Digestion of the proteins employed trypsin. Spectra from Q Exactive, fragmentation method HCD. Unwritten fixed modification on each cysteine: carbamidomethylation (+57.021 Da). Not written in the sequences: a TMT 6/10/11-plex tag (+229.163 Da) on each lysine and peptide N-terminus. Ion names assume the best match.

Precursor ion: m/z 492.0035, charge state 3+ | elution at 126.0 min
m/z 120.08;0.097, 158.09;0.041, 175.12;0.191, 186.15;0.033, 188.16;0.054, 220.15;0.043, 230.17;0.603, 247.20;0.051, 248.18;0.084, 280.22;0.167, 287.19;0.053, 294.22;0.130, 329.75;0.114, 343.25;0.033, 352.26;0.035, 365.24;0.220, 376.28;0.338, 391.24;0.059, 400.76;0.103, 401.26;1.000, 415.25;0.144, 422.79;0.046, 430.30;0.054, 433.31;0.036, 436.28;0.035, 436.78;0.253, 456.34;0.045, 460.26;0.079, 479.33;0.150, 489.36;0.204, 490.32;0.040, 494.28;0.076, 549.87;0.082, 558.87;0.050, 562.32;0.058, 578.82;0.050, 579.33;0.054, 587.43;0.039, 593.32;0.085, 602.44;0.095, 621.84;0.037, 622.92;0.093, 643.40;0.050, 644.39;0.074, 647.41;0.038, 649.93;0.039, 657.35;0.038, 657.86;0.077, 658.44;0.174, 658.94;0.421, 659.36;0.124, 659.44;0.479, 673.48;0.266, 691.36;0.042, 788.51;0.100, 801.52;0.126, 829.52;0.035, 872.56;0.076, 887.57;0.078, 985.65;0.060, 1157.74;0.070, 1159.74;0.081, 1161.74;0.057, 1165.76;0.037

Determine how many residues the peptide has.
Peptide length = 7 residues.

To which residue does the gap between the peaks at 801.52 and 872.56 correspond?
Subtraction gives 71.04, which matches the residue mass of alanine (A) (71.04).

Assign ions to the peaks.
b3 2+: 401.26
cleaved tag: 230.17
y1: 376.28
y4: 673.48
b4 2+: 436.78
y2: 489.36
b1 2+: 294.22
b3: 801.52
y5: 788.51
y3: 602.44
b6 2+: 549.87
y6: 887.57
b4: 872.56
b5: 985.65
b1: 587.43

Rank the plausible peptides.
KVDALLK, confident, 99%

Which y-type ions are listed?
y1, y2, y3, y4, y5 and y6.